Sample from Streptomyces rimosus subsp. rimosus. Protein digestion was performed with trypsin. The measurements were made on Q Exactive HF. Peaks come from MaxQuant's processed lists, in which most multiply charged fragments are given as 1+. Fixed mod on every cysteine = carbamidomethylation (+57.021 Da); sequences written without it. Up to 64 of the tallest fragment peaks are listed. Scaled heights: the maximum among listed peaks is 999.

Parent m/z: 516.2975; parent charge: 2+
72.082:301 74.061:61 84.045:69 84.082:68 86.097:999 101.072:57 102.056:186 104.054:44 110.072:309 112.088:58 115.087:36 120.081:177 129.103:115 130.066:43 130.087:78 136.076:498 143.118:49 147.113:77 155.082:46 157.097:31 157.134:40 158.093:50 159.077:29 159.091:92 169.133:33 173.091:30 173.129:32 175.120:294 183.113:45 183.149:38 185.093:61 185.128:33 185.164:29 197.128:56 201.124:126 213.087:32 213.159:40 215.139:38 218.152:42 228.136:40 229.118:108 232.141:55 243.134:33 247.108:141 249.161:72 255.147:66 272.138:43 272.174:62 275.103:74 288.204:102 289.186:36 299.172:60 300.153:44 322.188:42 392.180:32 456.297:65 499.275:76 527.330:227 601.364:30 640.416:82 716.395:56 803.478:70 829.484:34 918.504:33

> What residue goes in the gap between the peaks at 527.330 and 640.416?
The residue mass of leucine or isoleucine (L/I) is 113.084, which matches the gap of 113.086.

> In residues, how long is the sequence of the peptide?
9 residues long.

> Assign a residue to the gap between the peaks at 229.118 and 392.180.
Taking the difference yields 163.062, in agreement with tyrosine (Y), residue mass 163.063.

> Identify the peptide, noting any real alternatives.
LDYLAALPR, 0.99

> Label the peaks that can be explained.
y1 = 175.120; y2 = 272.174; y4 = 456.297; y5 = 527.330; y6 = 640.416; y7 = 803.478; y8 = 918.504; b2 = 229.118; b3 = 392.180; y1-17 = 158.093; y2-17 = 255.147; a2 = 201.124; internal LA-28 = 157.134; internal LA = 185.128; L/I immonium = 86.097; R-17 immonium = 112.088; Y immonium = 136.076

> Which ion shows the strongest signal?
The signal at m/z 86.097 corresponds to L/I immonium, namely the immonium ion of leucine or isoleucine.

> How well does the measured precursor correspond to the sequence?
The m/z calculates to 516.2978, so the error is -0.7 ppm.

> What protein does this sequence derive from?
ESX-1 secretion system protein EccCa1 (eccCa1, A0ABY3Z275), residues 1025 to 1033.

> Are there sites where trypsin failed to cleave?
No missed cleavages.